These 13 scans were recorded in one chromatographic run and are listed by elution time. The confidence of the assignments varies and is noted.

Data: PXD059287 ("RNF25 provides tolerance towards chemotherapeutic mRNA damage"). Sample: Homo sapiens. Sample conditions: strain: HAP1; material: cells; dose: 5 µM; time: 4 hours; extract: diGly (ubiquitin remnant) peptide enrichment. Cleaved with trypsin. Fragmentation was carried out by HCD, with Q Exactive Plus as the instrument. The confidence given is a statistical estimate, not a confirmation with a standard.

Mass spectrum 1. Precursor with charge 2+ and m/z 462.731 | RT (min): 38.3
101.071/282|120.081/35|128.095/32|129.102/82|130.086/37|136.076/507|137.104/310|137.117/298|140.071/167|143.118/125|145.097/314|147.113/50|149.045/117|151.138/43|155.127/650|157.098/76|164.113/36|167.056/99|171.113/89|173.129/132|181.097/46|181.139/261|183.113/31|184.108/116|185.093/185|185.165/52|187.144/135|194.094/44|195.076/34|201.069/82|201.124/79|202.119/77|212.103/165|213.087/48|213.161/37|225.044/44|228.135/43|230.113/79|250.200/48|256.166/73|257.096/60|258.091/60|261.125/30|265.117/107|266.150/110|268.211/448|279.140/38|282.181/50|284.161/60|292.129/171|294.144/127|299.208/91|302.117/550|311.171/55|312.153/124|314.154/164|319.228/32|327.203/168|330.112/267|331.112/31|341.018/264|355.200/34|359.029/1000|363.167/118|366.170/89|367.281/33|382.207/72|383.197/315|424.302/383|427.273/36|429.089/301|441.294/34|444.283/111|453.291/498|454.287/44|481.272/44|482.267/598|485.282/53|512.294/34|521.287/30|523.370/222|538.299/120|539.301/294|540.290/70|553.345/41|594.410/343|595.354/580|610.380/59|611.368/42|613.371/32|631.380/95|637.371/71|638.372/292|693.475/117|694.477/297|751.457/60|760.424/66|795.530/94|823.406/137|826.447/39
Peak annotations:
181.14 → y1
383.20 → y3
482.27 → y4
595.35 → y5
823.41 → y6
330.11 → b2
164.11 → y1-NH3
279.14 → y2-NH3
366.17 → y3-NH3
302.12 → a2
Matches:
1) TC[+125.0477]IVSDR[+6.0201] [80%]
2) something else [20%]

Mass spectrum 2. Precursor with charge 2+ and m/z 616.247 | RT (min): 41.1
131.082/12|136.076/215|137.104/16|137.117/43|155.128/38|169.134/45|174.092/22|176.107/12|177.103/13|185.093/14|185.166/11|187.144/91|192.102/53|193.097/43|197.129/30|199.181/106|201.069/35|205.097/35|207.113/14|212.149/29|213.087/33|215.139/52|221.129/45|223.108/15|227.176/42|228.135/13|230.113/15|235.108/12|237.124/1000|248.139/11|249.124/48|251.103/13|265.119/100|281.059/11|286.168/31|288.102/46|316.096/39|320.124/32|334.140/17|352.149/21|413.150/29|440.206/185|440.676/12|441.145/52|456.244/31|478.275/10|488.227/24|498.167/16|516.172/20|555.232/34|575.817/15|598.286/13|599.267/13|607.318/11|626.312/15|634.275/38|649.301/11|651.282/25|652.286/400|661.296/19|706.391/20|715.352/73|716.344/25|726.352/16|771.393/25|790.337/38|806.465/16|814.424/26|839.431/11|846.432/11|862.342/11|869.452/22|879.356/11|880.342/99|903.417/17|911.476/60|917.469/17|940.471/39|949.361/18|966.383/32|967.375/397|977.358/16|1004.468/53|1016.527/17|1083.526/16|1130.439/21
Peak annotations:
155.13 → y1
212.15 → y2
440.21 → y3
555.23 → y4
652.29 → y5
880.34 → y6
440.68 → y6^2
967.38 → y7
1130.44 → y8
265.12 → b2
352.15 → b3
137.12 → y1-H2O
634.28 → y5-H2O
949.36 → y7-H2O
334.14 → b3-H2O
237.12 → a2
185.09 → int PD-CO
213.09 → int PD
223.11 → int YS-CO
251.10 → int YS
288.10 → int SC[+125.0477]-CO
316.10 → int SC[+125.0477]
413.15 → int SC[+125.0477]P
441.15 → int C[+125.0477]PD
498.17 → int PDC[+125.0477]G
136.08 → Imm-Y
Matches:
1) TYSC[+125.0477]PDC[+125.0477]GK[+8.0142] [90%]
From protein: Zinc finger protein 768 (ZNF768, Q9H5H4); Protein's organism: Homo sapiens

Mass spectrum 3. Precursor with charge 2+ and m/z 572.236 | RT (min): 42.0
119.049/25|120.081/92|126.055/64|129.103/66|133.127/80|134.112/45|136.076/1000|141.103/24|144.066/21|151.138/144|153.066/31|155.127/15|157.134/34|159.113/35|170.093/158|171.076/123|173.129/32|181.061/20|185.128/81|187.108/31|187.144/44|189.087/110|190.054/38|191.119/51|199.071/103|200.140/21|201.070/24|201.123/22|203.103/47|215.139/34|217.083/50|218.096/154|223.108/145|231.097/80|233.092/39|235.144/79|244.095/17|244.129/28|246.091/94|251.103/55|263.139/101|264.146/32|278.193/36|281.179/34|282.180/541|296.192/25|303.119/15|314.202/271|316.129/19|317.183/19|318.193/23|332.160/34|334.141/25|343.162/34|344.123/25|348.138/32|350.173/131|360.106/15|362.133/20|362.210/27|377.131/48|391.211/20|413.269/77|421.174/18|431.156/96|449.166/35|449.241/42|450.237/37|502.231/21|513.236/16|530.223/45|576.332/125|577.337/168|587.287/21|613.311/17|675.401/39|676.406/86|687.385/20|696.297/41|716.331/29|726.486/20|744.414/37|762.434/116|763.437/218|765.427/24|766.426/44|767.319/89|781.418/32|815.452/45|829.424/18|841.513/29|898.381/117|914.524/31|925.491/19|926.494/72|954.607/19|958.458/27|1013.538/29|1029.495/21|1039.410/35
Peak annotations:
185.13 → y1
282.18 → y2
696.30 → y5
898.38 → y7
246.09 → b2
377.13 → b3
360.11 → b3-NH3
218.10 → a2
Matches:
1) NMMAAC[+125.0477]DPR[+10.0083] [40%]
2) something else [60%]

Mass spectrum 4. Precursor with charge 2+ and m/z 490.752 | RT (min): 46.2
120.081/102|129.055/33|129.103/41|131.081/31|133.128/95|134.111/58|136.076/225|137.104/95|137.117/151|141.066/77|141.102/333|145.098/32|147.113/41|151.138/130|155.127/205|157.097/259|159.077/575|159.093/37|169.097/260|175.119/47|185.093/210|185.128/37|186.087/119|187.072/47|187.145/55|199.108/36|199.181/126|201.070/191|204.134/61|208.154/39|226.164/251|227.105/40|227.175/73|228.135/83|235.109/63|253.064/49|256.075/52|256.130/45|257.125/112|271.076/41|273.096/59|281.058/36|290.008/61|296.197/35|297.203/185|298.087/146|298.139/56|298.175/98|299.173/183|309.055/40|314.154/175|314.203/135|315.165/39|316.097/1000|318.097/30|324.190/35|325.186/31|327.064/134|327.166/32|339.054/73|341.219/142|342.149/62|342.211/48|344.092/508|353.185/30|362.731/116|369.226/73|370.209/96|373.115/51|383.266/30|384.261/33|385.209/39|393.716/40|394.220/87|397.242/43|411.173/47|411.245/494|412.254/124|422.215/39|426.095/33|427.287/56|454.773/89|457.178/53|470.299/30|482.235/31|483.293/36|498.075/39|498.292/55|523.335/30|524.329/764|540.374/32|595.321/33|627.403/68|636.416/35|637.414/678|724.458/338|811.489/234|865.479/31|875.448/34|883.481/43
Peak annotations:
155.13 → y1
226.16 → y2
297.20 → y3
411.25 → y4
524.33 → y5
637.41 → y6
865.48 → y7
344.09 → b2
457.18 → b3
137.12 → y1-H2O
208.15 → y2-H2O
394.22 → y4-NH3
316.10 → a2
482.24 → parent-NH3^2
257.13 → int NAA
299.17 → int INA
341.22 → int LIN
370.21 → int INAA
412.25 → int LINA
Matches:
1) DC[+125.0477]LINAAK[+8.0142] [90%]
From protein: T-complex protein 1 subunit alpha (TCP1, P17987); Protein's organism: Homo sapiens

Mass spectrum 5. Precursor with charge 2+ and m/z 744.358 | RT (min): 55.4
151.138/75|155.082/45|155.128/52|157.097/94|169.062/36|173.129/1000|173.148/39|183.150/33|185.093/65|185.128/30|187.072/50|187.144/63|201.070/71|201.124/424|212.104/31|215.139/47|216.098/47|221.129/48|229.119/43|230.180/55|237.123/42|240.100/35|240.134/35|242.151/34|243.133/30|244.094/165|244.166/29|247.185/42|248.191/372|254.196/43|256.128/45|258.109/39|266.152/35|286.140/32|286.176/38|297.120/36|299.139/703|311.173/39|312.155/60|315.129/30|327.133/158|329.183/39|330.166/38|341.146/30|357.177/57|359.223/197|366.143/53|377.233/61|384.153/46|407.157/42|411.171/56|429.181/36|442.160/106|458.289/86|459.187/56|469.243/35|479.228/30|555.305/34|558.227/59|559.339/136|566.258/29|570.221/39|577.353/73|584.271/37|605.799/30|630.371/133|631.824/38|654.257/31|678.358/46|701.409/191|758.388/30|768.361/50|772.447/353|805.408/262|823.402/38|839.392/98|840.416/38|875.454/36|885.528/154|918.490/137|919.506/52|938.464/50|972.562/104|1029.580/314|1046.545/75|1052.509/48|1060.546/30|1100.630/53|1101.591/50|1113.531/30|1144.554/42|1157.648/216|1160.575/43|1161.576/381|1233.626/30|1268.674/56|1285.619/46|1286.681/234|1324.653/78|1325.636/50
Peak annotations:
151.14 → y1
248.19 → y2
377.23 → y3
577.35 → y5
805.41 → y6
918.49 → y7
1046.55 → y8
1161.58 → y9
1324.65 → y10
327.13 → b2
442.16 → b3
570.22 → b4
230.18 → y2-H2O
359.22 → y3-H2O
559.34 → y5-H2O
1144.55 → y9-NH3
299.14 → a2
312.16 → int SIE-H2O
330.17 → int SIE
357.18 → int DQI
407.16 → int YDQ
411.17 → int IC[+125.0477]S-H2O
429.18 → int IC[+125.0477]S
558.23 → int C[+125.0477]SIE
Matches:
1) YYDQIC[+125.0477]SIEPK[+4.0251] [90%]
From protein: Programmed cell death 6-interacting protein (PDCD6IP, Q8WUM4); Protein's organism: Homo sapiens

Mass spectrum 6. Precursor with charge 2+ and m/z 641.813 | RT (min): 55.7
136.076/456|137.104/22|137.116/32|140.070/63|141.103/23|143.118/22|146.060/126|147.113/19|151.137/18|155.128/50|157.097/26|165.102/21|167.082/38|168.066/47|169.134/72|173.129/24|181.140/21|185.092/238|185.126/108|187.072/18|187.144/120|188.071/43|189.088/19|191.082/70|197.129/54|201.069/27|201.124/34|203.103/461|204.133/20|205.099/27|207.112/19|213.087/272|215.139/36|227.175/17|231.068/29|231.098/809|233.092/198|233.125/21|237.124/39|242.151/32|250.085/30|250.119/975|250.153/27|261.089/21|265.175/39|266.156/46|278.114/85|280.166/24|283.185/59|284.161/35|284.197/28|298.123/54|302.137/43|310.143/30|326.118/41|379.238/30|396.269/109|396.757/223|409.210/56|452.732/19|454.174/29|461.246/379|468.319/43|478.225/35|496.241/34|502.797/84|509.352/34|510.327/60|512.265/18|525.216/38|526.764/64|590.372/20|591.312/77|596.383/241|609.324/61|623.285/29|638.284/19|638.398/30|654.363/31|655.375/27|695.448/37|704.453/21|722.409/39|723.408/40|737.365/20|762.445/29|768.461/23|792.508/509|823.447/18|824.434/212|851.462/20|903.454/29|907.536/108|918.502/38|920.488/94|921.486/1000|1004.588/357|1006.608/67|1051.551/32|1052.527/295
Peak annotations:
185.13 → y1
284.20 → y2
468.32 → y4
596.38 → y5
824.43 → y6
921.49 → y7
461.25 → y7^2
1052.53 → y8
526.76 → y8^2
231.10 → b2
452.73 → y7-NH3^2
213.09 → b2-H2O
203.10 → a2
454.17 → int PC[+125.0477]Q
525.22 → int PC[+125.0477]QA
737.37 → int PC[+125.0477]QALV
Matches:
1) TEMPC[+125.0477]QALVR[+10.0083] [85%]
2) something else [15%]
From protein: Cytoskeleton-associated protein 5 (CKAP5, Q14008); Protein's organism: Homo sapiens

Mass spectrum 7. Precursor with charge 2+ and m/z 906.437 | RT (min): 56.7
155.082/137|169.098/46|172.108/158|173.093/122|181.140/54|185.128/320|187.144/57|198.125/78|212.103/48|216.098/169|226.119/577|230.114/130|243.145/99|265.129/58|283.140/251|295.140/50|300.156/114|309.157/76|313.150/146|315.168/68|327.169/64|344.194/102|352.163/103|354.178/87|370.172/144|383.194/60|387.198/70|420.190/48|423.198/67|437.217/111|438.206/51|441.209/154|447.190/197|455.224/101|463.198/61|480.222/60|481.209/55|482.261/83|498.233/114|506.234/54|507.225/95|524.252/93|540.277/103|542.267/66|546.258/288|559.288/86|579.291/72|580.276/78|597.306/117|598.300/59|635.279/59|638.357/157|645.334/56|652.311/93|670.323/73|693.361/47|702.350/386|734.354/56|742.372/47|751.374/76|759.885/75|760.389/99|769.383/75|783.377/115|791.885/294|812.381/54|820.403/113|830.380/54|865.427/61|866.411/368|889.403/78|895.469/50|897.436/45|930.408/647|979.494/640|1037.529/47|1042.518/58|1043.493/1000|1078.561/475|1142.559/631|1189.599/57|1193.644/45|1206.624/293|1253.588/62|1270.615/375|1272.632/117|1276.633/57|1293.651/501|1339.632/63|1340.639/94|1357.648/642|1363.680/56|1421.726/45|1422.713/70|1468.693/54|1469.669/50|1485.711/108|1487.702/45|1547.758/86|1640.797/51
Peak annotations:
185.13 → y1
300.16 → y2
447.19 → y3
546.26 → y4
645.33 → y5
702.35 → y6
930.41 → y7
1043.49 → y8
1142.56 → y9
1270.62 → y10
1357.65 → y11
1485.71 → y12
791.89 → y13^2
820.40 → y14^2
173.09 → b2
230.11 → b3
327.17 → b4
455.22 → b5
542.27 → b6
670.32 → b7
769.38 → b8
383.19 → y3-CH4SO
482.26 → y4-CH4SO
866.41 → y7-CH4SO
979.49 → y8-CH4SO
1078.56 → y9-CH4SO
1206.62 → y10-CH4SO
1253.59 → y10-NH3
1293.65 → y11-CH4SO
1339.63 → y11-H2O
1340.64 → y11-NH3
1468.69 → y12-NH3
734.35 → y12-H2O^2
759.89 → y13-CH4SO^2
783.38 → y13-NH3^2
155.08 → b2-H2O
212.10 → b3-H2O
309.16 → b4-H2O
437.22 → b5-H2O
438.21 → b5-NH3
524.25 → b6-H2O
652.31 → b7-H2O
751.37 → b8-H2O
897.44 → parent-H2O^2
198.13 → int PQ-CO
216.10 → int QS
226.12 → int PQ
283.14 → int GPQ
295.14 → int PQS-H2O
313.15 → int PQS
315.17 → int SQV
354.18 → int AGPQ
370.17 → int GPQS
441.21 → int PQSQ
540.28 → int PQSQV
760.39 → y13-CH4SO^2 isotope
Matches:
1) TAGPQSQVLC[+125.0477]GVVM[+15.9949]DR[+10.0083] [90%]
From protein: Alpha-adducin (ADD1, P35611); Protein's organism: Homo sapiens

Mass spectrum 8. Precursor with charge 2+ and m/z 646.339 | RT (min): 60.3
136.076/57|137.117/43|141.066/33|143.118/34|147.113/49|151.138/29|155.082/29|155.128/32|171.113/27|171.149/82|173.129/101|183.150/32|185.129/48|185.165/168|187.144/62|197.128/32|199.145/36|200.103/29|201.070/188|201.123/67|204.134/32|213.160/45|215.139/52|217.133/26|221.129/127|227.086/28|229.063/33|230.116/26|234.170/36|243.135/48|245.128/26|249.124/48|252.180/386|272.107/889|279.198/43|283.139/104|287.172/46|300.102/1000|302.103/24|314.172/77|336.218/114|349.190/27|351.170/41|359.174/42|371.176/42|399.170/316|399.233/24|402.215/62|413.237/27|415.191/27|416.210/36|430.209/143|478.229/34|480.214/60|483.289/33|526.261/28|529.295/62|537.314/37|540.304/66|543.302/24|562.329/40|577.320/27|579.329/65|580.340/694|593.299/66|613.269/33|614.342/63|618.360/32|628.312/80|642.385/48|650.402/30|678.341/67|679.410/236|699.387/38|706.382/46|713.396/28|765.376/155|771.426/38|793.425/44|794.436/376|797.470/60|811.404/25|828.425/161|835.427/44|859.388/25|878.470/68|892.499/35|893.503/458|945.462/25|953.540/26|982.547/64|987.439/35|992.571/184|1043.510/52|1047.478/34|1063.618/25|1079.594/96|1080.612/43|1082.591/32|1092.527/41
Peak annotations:
151.14 → y1
279.20 → y3
336.22 → y4
483.29 → y5
580.34 → y6
679.41 → y7
794.44 → y8
893.50 → y9
992.57 → y10
1063.62 → y11
300.10 → b2
399.17 → b3
613.27 → b5
201.07 → a1
272.11 → a2
371.18 → a3
143.12 → int AV-CO
171.11 → int AV
171.15 → int VV-CO
197.13 → int VP
199.15 → int VV
217.13 → int PF-CO
245.13 → int PF
314.17 → int VVD
359.17 → int PFGG
430.21 → int PFGGA
Matches:
1) C[+125.0477]AVVDVPFGGAK[+4.0251] [90%]

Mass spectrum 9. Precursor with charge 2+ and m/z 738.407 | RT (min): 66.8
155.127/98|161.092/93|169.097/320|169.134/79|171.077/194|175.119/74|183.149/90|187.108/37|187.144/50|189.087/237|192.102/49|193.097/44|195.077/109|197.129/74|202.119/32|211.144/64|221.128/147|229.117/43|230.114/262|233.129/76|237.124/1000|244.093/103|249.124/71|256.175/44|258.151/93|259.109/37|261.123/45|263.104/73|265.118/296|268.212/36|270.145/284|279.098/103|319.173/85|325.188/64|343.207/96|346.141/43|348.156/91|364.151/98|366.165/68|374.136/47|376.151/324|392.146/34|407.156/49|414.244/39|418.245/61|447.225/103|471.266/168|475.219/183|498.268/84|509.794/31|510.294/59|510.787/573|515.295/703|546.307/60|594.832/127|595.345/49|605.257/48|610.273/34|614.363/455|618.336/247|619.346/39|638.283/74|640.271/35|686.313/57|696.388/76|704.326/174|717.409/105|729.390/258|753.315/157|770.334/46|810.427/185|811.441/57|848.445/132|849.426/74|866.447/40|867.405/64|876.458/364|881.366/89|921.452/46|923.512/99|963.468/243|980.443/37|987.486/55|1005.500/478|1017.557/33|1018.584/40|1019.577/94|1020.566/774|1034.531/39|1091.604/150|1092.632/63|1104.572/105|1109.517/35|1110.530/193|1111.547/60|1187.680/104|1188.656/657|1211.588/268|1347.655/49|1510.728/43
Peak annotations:
155.13 → y1
268.21 → y2
696.39 → y5
810.43 → y6
923.51 → y7
1020.57 → y8
510.79 → y8^2
1091.60 → y9
546.31 → y9^2
1188.66 → y10
594.83 → y10^2
189.09 → b2
171.08 → b2-H2O
270.15 → b3-H2O
161.09 → a2
325.19 → int PLN
Matches:
1) TSVPAPLNSC[+125.0477]LLK[+8.0142] [90%]
From protein: General transcription factor 3C polypeptide 4 (GTF3C4, Q9UKN8); Protein's organism: Homo sapiens

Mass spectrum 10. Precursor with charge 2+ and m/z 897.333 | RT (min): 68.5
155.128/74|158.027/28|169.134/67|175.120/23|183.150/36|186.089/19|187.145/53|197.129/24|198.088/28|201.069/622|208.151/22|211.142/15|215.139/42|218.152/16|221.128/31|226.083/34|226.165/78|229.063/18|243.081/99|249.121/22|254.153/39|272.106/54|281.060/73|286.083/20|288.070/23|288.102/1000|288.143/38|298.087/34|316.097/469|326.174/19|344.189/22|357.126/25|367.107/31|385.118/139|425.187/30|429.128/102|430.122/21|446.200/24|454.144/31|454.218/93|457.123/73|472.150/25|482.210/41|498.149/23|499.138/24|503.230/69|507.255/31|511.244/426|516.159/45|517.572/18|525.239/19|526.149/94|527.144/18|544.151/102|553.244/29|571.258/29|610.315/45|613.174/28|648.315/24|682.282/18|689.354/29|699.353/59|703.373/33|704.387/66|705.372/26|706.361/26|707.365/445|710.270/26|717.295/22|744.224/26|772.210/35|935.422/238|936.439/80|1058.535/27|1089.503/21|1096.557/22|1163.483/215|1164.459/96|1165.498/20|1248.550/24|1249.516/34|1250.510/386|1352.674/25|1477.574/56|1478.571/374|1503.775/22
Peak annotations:
155.13 → y1
226.17 → y2
454.22 → y3
511.24 → y4
610.32 → y5
707.37 → y6
935.42 → y7
1163.48 → y8
1250.51 → y9
1478.57 → y10
316.10 → b2
544.15 → b3
298.09 → b2-H2O
526.15 → b3-H2O
613.17 → b4-H2O
288.10 → a2
516.16 → a3
169.13 → int PV-CO
197.13 → int PV
254.15 → int PVG
357.13 → int GC[+125.0477]A
425.19 → int C[+125.0477]PV
429.13 → int C[+125.0477]C[+125.0477]-CO
457.12 → int C[+125.0477]C[+125.0477]
482.21 → int C[+125.0477]PVG
553.24 → int PVGC[+125.0477]A
772.21 → int C[+125.0477]C[+125.0477]SC[+125.0477]
Matches:
1) SC[+125.0477]C[+125.0477]SC[+125.0477]C[+125.0477]PVGC[+125.0477]AK[+8.0142] [90%]

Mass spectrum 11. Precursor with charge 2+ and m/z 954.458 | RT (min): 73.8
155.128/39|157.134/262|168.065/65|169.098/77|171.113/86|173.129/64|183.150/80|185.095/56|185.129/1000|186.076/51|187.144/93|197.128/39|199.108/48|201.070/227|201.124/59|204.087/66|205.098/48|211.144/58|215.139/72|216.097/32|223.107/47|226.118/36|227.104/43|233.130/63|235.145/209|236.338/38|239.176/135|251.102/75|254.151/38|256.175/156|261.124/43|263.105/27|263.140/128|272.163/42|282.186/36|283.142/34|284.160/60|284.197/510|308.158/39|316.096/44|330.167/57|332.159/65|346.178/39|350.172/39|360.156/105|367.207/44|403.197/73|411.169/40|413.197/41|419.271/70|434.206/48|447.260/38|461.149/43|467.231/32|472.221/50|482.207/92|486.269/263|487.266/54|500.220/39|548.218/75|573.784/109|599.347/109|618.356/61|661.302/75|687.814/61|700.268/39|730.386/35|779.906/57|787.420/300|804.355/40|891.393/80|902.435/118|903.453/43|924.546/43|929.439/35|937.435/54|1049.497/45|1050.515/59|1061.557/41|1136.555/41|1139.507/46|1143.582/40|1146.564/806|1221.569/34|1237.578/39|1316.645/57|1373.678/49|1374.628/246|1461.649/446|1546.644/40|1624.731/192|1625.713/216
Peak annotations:
155.13 → y1
256.18 → y2
486.27 → y4
599.35 → y5
730.39 → y6
787.42 → y7
902.44 → y8
1049.50 → y9
1146.56 → y10
573.78 → y10^2
1374.63 → y11
687.81 → y11^2
1461.65 → y12
1624.73 → y13
185.13 → b2
284.20 → b3
447.26 → b4
367.21 → y3-H2O
804.36 → y13-NH3^2
157.13 → a2
171.11 → int AV
187.14 → int IT-CO
197.13 → int IT-H2O
215.14 → int IT
223.11 → int YS-CO
235.15 → int VY-CO
251.10 → int YS
263.11 → int FD
263.14 → int VY
316.10 → int SC[+125.0477]
332.16 → int VYS-H2O
346.18 → int MIT
350.17 → int VYS
360.16 → int PFD
548.22 → int PFDGM
661.30 → int PFDGMI
Matches:
1) IAVYSC[+125.0477]PFDGMITETK[+8.0142] [90%]
From protein: T-complex protein 1 subunit theta (CCT8, P50990); Protein's organism: Homo sapiens

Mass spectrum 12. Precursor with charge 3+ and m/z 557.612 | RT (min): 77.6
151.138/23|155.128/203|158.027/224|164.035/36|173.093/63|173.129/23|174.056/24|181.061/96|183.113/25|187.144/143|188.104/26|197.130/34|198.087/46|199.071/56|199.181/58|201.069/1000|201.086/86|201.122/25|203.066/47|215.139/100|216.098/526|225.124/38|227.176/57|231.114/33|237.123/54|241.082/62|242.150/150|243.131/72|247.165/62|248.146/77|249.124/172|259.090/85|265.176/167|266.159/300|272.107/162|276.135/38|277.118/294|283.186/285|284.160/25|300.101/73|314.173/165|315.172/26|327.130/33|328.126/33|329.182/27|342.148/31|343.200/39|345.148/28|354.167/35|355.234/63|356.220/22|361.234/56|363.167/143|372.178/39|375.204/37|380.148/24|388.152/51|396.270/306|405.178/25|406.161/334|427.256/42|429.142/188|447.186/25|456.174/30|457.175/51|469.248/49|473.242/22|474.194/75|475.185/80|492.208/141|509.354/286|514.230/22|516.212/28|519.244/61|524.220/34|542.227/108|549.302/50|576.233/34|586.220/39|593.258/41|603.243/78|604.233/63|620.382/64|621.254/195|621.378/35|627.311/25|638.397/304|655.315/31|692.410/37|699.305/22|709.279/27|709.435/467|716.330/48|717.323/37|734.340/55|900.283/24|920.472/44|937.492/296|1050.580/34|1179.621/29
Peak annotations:
155.13 → y1
283.19 → y2
396.27 → y3
509.35 → y4
638.40 → y5
709.44 → y6
937.49 → y7
469.25 → y7^2
1050.58 → y8
1179.62 → y9
216.10 → b2
363.17 → b3
492.21 → b4
621.25 → b5
734.34 → b6
265.18 → y2-H2O
266.16 → y2-NH3
620.38 → y5-H2O
692.41 → y6-NH3
920.47 → y7-NH3
198.09 → b2-H2O
199.07 → b2-NH3
475.19 → b4-NH3
603.24 → b5-H2O
716.33 → b6-H2O
188.10 → a2
593.26 → a5
173.09 → int AE-CO
199.18 → int LL-CO
201.09 → int AE
227.18 → int LL
242.15 → int LQ
249.12 → int FE-CO
272.11 → int C[+125.0477]A-CO
276.14 → int QF
277.12 → int FE
300.10 → int C[+125.0477]A
314.17 → int AEL
342.15 → int LC[+125.0477]
354.17 → int EEL-H2O
355.23 → int LLQ
356.22 → int ELL
372.18 → int EEL
388.15 → int FEE-H2O
405.18 → int QFE
406.16 → int FEE
427.26 → int AELL
429.14 → int C[+125.0477]AE
519.24 → int FEEL
542.23 → int ELC[+125.0477]A
Matches:
1) SQFEELC[+125.0477]AELLQK[+8.0142] [90%]
From protein: Heat shock protein 105 kDa (HSPH1, Q92598); Protein's organism: Homo sapiens

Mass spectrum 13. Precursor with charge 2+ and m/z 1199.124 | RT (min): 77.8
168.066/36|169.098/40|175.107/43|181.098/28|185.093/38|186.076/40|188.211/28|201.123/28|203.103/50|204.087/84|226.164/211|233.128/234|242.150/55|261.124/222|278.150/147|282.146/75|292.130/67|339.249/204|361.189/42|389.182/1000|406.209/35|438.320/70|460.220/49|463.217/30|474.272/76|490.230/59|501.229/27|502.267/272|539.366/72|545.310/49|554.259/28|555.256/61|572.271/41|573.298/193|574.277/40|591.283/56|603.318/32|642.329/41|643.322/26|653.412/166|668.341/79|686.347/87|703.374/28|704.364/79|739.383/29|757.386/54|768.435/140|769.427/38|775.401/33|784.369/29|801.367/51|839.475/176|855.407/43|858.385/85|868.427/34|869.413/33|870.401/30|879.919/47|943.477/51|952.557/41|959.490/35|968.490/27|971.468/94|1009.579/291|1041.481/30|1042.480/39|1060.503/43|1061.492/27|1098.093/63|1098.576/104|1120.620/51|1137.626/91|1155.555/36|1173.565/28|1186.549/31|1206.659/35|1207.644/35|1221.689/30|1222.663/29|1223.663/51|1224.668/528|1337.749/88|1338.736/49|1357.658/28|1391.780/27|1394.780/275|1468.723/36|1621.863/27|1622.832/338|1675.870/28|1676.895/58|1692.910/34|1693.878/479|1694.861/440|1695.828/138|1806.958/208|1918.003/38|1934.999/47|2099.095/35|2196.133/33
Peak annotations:
226.16 → y2
339.25 → y3
438.32 → y4
539.37 → y5
653.41 → y6
768.44 → y7
839.48 → y8
952.56 → y9
1009.58 → y10
1137.63 → y11
1224.67 → y12
1337.75 → y13
1394.78 → y14
1622.83 → y15
1693.88 → y16
1806.96 → y17
1935.00 → y18
203.10 → b2
463.22 → b4
591.28 → b5
704.36 → b6
775.40 → b7
1173.57 → b10
1120.62 → y11-NH3
1206.66 → y12-H2O
1207.64 → y12-NH3
1675.87 → y16-H2O
1918.00 → y18-NH3
959.49 → y18-NH3^2
185.09 → b2-H2O
282.15 → b3-H2O
686.35 → b6-H2O
757.39 → b7-H2O
1042.48 → b9-H2O
1155.56 → b10-H2O
175.11 → a2
201.12 → int IS
233.13 → int PY-CO
242.15 → int QI
261.12 → int PY
292.13 → int YQ
389.18 → int PYQ
490.23 → int TPYQ
502.27 → int PYQI
801.37 → int PYQIAC[+125.0477]
Matches:
1) TTPYQIAC[+125.0477]GISQGLADNTVIAK[+8.0142] [90%]
From protein: Threonine--tRNA ligase 1, cytoplasmic (TARS1, P26639); Protein's organism: Homo sapiens